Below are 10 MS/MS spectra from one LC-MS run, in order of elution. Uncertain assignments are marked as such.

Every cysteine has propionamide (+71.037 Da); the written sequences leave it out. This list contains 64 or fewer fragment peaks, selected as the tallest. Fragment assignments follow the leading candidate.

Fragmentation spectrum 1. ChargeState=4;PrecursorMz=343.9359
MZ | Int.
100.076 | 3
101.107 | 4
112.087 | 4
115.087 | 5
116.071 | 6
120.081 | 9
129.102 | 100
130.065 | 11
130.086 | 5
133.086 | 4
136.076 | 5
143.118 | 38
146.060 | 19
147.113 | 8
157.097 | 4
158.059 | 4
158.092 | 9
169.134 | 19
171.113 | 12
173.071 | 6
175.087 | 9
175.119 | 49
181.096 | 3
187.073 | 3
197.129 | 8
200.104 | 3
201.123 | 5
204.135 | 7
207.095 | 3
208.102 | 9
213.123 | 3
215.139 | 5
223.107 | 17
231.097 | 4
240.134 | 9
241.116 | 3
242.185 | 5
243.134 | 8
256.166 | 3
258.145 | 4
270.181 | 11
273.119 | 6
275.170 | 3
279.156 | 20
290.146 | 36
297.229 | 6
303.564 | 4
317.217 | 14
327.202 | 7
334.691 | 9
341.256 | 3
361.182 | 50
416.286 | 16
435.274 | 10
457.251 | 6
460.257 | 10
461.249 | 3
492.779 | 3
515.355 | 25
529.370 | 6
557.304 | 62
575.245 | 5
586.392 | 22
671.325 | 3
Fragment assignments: 101.107: a1, 112.087: immonium R-NH3, 158.092: y1-NH3, 175.119: y1, 181.096: y3++, 240.134: b2-H2O, 241.116: b2-NH3, 258.145: b2, 273.119: y2-NH3, 279.156: y5++, 290.146: y2, 334.691: y6-NH3++, 361.182: y3, 557.304: y5, 575.245: b4
Best candidate: KEW(ox)DLKPVADR (0.75); else anything else (0.25)

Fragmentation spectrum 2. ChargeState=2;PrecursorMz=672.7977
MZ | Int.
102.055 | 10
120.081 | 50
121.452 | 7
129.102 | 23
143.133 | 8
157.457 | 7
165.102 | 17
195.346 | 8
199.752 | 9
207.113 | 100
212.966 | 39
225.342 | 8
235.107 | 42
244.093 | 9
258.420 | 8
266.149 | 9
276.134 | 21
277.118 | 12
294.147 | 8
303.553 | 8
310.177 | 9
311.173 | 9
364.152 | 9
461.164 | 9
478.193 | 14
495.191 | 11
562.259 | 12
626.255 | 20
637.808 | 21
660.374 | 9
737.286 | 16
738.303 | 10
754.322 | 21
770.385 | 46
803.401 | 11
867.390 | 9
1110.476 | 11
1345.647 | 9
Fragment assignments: 102.055: immonium E, 120.081: immonium F, 129.102: y1-H2O, 207.113: a2, 235.107: b2, 244.093: internal EN, 277.118: y2-NH3, 294.147: y2, 364.152: b3, 461.164: b4-NH3, 478.193: b4, 495.191: y3-NH3, 562.259: y4-CH4SO, 626.255: y4, 737.286: y5-NH3, 754.322: y5, 803.401: y6-CH4SO, 867.390: y6, 1110.476: y8
Best candidate: SFENIQNW(diox)M(ox)K (0.90)

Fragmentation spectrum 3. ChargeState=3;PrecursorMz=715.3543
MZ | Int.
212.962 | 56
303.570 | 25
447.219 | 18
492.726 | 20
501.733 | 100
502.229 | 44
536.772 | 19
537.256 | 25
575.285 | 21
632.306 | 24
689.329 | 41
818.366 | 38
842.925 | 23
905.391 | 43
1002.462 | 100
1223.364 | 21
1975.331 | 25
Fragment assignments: 447.219: y4, 492.726: y11-H2O++, 501.733: y11++, 537.256: y12++, 575.285: y6, 632.306: y7, 689.329: y8, 818.366: y9, 905.391: y10, 1002.462: y11
Best candidate: LTTIIEEAEAAPSQ(deam)GGGASGQR (0.90)

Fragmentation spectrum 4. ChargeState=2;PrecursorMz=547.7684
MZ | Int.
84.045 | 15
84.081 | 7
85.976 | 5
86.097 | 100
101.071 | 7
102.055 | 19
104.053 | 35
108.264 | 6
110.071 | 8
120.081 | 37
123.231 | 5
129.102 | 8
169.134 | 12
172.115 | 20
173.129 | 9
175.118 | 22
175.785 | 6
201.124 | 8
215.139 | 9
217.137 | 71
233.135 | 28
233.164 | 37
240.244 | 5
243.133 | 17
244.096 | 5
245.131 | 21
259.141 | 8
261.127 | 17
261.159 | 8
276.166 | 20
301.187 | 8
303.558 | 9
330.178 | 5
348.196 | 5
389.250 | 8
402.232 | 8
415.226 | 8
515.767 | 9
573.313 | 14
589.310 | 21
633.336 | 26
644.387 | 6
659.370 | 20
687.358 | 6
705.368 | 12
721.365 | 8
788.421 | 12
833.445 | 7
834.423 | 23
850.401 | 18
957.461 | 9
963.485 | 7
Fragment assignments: 84.045: immonium E-H2O, 86.097: immonium L/I, 102.055: immonium E, 104.053: immonium M, 175.118: y1, 215.139: internal IT, 217.137: a2, 243.133: internal LE, 245.131: b2, 259.141: y2-NH3, 276.166: y2, 389.250: y3, 589.310: y4-H2O, 721.365: y5, 850.401: y6, 963.485: y7
Best candidate: MLENW(diox)ITR (0.90)

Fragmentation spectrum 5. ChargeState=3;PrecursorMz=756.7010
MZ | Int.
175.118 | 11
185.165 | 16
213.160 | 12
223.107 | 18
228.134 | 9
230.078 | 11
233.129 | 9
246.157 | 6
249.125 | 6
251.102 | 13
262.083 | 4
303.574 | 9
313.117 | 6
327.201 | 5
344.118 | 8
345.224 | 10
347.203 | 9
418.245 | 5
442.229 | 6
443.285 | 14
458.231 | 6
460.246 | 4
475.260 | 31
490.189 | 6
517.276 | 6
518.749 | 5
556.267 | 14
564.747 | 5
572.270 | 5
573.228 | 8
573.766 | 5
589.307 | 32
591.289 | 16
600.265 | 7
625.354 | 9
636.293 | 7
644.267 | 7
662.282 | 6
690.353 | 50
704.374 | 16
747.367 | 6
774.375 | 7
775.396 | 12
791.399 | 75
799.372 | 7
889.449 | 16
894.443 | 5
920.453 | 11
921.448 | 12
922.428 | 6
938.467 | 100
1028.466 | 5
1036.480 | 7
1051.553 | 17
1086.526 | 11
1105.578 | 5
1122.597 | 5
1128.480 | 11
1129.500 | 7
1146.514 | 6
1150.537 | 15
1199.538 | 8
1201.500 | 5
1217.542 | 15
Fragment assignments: 175.118: y1, 185.165: a2, 213.160: b2, 230.078: internal ND, 246.157: y2, 249.125: internal FT, 327.201: b3, 344.118: internal NDN, 347.203: y3, 418.245: y4, 442.229: b4, 458.231: y5-NH3, 475.260: y5, 490.189: internal DNPY, 517.276: y10-H2O++, 556.267: b5, 572.270: y6-NH3, 589.307: y6, 636.293: b6-NH3, 690.353: y7, 774.375: y8-NH3, 791.399: y8, 799.372: b7-NH3, 920.453: y9-H2O, 921.448: y9-NH3, 938.467: y9, 1028.466: y20++, 1051.553: y10, 1105.578: y11-NH3, 1122.597: y11, 1128.480: b11-H2O, 1146.514: b11, 1199.538: b12-H2O, 1217.542: b12
Best candidate: IVNDNPYGN(deam)GTAIFTTNGATAR (0.90)

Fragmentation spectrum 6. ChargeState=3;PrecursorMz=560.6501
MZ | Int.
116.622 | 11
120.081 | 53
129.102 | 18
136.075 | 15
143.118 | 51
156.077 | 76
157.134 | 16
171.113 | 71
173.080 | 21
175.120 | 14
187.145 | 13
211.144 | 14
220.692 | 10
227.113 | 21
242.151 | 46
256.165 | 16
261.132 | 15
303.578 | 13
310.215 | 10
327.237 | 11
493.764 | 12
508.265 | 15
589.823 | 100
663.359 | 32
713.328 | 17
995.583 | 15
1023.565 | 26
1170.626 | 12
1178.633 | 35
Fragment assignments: 120.081: immonium F, 143.118: a2, 156.077: y1, 171.113: b2, 227.113: y2, 242.151: b3, 256.165: internal AAL, 589.823: y11++, 663.359: y12++, 713.328: y7, 1178.633: y11
Best candidate: VAALFPVLRPGGFQAH (0.90)

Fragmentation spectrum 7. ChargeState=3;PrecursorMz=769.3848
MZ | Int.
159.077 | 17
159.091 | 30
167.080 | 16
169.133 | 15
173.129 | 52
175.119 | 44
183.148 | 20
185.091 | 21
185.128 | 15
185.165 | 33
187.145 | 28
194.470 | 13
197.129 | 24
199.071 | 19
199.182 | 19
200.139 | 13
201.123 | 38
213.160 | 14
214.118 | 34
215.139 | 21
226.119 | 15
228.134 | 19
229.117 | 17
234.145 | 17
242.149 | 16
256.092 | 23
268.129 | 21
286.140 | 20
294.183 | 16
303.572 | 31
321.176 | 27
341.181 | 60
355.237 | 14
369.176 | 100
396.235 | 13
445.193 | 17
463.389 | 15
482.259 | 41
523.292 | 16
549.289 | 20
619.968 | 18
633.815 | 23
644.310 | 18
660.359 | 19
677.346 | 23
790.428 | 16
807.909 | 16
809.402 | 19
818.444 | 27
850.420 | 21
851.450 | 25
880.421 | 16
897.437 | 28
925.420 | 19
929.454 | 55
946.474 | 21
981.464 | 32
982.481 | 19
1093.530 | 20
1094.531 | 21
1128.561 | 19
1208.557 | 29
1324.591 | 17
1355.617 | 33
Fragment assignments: 199.071: b2, 234.145: y2, 256.092: b3, 268.129: internal N(-nh3)GI, 286.140: internal PST, 321.176: y3, 341.181: a4, 369.176: b4, 482.259: b5, 549.289: y5, 677.346: y6, 790.428: y7, 1093.530: y10, 1094.531: y21-NH3++, 1208.557: y11, 1355.617: y12
Best candidate: TN(-nh3)GIIAPSTIFDSSELQDLSSK (0.70); else anything else (0.30)

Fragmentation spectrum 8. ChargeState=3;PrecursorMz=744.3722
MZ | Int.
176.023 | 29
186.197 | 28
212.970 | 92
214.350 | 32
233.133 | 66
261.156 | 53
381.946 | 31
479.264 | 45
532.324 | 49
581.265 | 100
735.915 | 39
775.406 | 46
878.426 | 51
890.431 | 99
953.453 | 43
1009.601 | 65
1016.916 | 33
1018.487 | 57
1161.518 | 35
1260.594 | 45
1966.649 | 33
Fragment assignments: 532.324: y4, 775.406: y6, 878.426: b9-H2O, 890.431: y7, 953.453: b10, 1018.487: y8
Best candidate: EPSPDSGLLGLFQDQN(deam)PLFR (0.65); else EPSPDSGLLGLFQDQ(deam)NPLFR (0.25)
The site of the modification is ambiguous.

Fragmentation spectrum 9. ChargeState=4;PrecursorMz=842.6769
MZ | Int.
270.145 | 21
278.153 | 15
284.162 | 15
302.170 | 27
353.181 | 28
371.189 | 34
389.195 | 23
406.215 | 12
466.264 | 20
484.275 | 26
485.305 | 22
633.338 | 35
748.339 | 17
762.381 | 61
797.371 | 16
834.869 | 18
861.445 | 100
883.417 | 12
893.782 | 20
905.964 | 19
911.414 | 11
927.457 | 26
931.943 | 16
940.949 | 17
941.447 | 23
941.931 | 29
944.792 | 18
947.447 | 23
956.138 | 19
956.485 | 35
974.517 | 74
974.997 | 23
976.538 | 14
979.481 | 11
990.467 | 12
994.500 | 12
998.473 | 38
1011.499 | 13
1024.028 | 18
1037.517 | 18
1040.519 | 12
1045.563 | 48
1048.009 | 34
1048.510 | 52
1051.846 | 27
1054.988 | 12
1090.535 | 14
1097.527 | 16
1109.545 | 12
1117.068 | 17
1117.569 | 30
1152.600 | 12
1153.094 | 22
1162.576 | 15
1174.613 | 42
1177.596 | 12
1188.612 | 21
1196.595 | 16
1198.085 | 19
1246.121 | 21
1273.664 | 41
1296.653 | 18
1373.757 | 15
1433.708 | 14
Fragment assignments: 278.153: y2, 284.162: b3-H2O, 302.170: b3, 371.189: b4-H2O, 389.195: b4, 406.215: y3, 484.275: b5-H2O, 633.338: y5, 762.381: y6, 861.445: y7, 905.964: y16++, 941.931: b19++, 956.138: y27+++, 974.517: y8, 998.473: b20++, 1024.028: y18++, 1045.563: y9, 1048.009: b21++, 1048.510: b21++ iso1, 1051.846: y30+++, 1097.527: b22++, 1117.068: y20++, 1117.569: y20++ iso1, 1152.600: y21++, 1153.094: y21++ iso1, 1174.613: y10, 1273.664: y11, 1433.708: y27++
Best candidate: TLSSISTSTDAASVVHSTDLVVEAIVENLQMK with a sodium ion in place of a proton (+21.982 Da) (unlocalised) (0.90)

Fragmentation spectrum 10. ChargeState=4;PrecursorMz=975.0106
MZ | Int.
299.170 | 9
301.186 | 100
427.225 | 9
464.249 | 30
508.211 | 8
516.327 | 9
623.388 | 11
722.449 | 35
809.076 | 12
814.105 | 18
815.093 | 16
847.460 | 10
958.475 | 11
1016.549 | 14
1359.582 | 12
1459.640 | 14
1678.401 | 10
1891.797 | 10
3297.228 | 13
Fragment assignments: 299.170: internal LGQ, 301.186: y3, 464.249: y4, 516.327: b10++, 623.388: b6, 722.449: b7, 1459.640: y12
Best candidate: KNPLGLVPVLETSLGQLIYESAITCEYLDEAYPGK selected as M+2 (0.60); else anything else (0.40)

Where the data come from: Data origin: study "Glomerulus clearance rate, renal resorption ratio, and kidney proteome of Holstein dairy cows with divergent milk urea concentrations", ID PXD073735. The sample was taken from Bos taurus. The sample: strain: German Holstein; material: kidney cortex and medulla; medium: total mixed ration, 15% crude protein. Protease used: trypsin. The spectra were recorded on Q Exactive HF.